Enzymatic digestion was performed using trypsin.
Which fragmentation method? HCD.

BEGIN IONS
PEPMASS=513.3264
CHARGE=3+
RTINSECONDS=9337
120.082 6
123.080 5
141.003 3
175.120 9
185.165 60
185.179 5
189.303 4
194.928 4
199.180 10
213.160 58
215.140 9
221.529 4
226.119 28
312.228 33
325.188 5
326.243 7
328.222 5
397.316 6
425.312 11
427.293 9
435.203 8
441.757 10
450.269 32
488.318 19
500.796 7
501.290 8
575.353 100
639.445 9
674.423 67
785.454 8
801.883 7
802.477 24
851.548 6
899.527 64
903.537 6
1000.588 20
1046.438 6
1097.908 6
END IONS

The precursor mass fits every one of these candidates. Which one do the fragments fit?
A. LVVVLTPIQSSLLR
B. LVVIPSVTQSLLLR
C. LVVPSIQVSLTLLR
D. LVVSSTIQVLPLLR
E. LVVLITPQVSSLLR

Candidate E.

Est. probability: 99%
Identified fragments:
* 175.12 = y1
* 488.32 = y4
* 575.35 = y5
* 674.42 = y6
* 802.48 = y7
* 899.53 = y8
* 450.27 = y8²⁺
* 1000.59 = y9
* 500.80 = y9²⁺
* 213.16 = b2
* 312.23 = b3
* 425.31 = b4
* 639.45 = b6
* 785.45 = y7-NH3
* 441.76 = y8-NH3²⁺
* 185.17 = a2
* 397.32 = a4
* 215.14 = IT internal
* 226.12 = PQ internal
* 325.19 = PQV internal
* 326.24 = VLI internal
* 328.22 = LIT internal
* 427.29 = VLIT internal